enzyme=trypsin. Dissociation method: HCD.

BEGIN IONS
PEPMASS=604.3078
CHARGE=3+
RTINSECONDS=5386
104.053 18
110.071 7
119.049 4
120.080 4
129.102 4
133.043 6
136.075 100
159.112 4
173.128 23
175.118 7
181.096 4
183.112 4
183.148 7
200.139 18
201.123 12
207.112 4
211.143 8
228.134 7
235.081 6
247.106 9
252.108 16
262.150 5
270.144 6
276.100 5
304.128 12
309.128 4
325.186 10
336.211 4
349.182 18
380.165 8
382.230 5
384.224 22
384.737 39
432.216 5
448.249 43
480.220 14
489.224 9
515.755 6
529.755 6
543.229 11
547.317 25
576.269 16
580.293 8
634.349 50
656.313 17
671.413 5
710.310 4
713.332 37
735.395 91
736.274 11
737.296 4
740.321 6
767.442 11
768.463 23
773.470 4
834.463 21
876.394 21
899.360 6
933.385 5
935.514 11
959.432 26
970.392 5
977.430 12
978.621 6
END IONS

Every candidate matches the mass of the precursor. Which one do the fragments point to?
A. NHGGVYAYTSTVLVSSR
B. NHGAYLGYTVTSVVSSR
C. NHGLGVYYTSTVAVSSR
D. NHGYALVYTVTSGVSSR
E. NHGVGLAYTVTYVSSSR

It's B: NHGAYLGYTVTSVVSSR.

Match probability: 0.99
Labelled peaks: 110.071 [immonium H], 136.075 [immonium Y], 173.128 [int TV-CO], 175.118 [y1], 183.112 [int TV-H2O], 201.123 [int TV], 235.081 [b2-NH3], 252.108 [b2], 262.150 [y2], 309.128 [b3], 349.182 [y3], 380.165 [b4], 448.249 [y4], 480.220 [b9-H2O²⁺], 489.224 [b9²⁺], 529.755 [b10-H2O²⁺], 543.229 [b5], 547.317 [y5], 634.349 [y6], 656.313 [b6], 713.332 [b7], 735.395 [y7], 834.463 [y8], 876.394 [b8], 935.514 [y9], 959.432 [b9-H2O]